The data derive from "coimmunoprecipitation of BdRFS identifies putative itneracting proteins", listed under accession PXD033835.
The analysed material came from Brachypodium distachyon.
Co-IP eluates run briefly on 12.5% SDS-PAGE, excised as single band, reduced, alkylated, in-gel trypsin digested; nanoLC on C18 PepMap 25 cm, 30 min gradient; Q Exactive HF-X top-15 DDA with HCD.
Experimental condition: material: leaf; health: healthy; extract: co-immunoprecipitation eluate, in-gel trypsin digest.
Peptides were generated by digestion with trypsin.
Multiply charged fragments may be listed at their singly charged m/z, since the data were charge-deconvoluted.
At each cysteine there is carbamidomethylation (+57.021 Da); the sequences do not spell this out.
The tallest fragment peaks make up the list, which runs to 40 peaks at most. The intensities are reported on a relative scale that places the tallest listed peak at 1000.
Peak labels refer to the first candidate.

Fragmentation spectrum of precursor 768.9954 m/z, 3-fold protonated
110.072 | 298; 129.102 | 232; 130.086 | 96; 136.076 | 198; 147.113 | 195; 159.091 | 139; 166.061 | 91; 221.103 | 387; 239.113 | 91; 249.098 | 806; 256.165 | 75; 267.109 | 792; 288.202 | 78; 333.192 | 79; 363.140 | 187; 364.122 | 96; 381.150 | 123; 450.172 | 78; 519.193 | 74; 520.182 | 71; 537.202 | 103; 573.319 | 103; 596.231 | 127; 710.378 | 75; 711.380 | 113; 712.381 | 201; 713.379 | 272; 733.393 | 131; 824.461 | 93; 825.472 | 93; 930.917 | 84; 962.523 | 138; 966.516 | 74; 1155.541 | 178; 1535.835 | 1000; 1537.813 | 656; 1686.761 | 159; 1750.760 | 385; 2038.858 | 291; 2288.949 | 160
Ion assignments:
m/z 147.113: y1 +K
m/z 333.192: y2 +W
m/z 1155.541: y8
m/z 1750.760: y13
m/z 2038.858: y16 +NSS
m/z 267.109: b2 +EH
m/z 381.150: b3 +N
m/z 129.102: y1-H2O
m/z 130.086: y1-NH3
m/z 249.098: b2-H2O
m/z 363.140: b3-H2O
m/z 364.122: b3-NH3
m/z 450.172: b4-H2O
m/z 537.202: b5-H2O
m/z 239.113: a2
m/z 596.231: int(PGYYD)
m/z 110.072: imm(H)
m/z 136.076: imm(Y)
m/z 159.091: imm(W)
Leading candidate: EHNSSPGYYDGRYWT[Formyl]MWK
Confidence: 35%
Not ruled out: none found
Precursor neutral mass: 2303.964 Da